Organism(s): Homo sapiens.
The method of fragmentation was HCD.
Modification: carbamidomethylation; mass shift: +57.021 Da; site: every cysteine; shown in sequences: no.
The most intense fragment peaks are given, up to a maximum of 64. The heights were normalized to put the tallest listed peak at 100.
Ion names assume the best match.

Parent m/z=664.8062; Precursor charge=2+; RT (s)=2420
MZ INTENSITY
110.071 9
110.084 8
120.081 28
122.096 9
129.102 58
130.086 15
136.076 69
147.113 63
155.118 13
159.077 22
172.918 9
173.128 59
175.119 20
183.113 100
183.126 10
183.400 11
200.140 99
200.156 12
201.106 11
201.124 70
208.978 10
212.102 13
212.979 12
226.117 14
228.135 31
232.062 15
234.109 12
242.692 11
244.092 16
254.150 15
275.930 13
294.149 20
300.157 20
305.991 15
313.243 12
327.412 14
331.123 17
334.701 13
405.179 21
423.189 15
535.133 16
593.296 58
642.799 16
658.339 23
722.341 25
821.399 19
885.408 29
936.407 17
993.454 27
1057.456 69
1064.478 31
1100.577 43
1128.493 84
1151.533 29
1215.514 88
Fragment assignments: y1-18 129.102, y1-17 130.086, imm. Y 136.076, y1 147.113, internal SA 159.077, a2 173.128, b2-18 183.113, b2 201.124, internal AGD 244.092, b3-18 254.150, y2 294.149, internal EGL 300.157, internal SAGD 331.123, y3-18 405.179, y3 423.189, y5 593.296, y6-64 658.339, y6 722.341, y7 885.408, y9-64 993.454, y9 1057.456, y10 1128.493, y11 1215.514
Interpretation: ISAGDYEGLEM(ox)K - 0.99
Modifications: oxidation on M11 | Formula: C56H89N13O22S | Calculated monoisotopic mass: 1327.5966 Da | Mass error: +1.0 ppm | Share of listed intensity explained: 62% | Cleavages seen: 9 of 11 | Protein match: Substance-P receptor (TACR1, P25103) | Order not shown by the fragments: G4-D5, G8-L9